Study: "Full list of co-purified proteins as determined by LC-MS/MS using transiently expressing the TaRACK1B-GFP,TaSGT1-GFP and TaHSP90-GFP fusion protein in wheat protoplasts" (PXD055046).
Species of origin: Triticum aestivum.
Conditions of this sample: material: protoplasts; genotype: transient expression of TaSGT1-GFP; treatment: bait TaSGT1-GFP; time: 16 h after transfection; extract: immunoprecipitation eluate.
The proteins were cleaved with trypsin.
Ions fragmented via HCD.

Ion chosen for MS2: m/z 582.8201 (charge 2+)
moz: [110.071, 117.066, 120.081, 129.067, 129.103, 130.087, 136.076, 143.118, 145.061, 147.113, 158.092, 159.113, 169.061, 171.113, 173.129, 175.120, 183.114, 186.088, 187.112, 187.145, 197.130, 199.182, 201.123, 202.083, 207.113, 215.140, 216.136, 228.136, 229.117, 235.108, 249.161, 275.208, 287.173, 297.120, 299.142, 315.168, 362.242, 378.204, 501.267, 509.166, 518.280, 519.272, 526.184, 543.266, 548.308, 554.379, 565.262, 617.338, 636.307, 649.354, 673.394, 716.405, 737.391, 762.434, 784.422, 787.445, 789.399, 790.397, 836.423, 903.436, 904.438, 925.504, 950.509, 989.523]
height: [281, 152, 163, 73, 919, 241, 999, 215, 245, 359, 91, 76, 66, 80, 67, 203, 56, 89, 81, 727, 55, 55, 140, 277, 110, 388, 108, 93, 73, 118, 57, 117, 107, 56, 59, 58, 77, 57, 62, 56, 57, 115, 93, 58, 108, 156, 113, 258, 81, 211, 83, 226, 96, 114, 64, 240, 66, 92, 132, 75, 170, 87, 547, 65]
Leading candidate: TIYAVSQGGIR [99%]
Modifications: none; Chemical formula: C51H85N15O16; Mass error: -3.6 ppm; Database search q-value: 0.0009; Neutral mass: 1163.626 Da; Stretches of unproven order: T1-I2, S6-I10
Ion assignments:
- immonium Y, 136.076
- y1-NH3+, 158.092
- y1+, 175.120
- a2+, 187.145
- b2-H2O+, 197.130
- b2+, 215.140
- int(GGI), 228.136
- int(VSQ), 315.168
- b3+, 378.204
- b5+, 548.308
- y6+, 617.338
- y7+, 716.405
- y8+, 787.445
- y9+, 950.509
Likely interfering peptide: EGQNDIYYITGESKK/3 at m/z 582.28, with y1+ 147.113, y2+ 275.208, y3+ 362.242, y6+ 649.354, y7+ 762.434, y8+ 925.504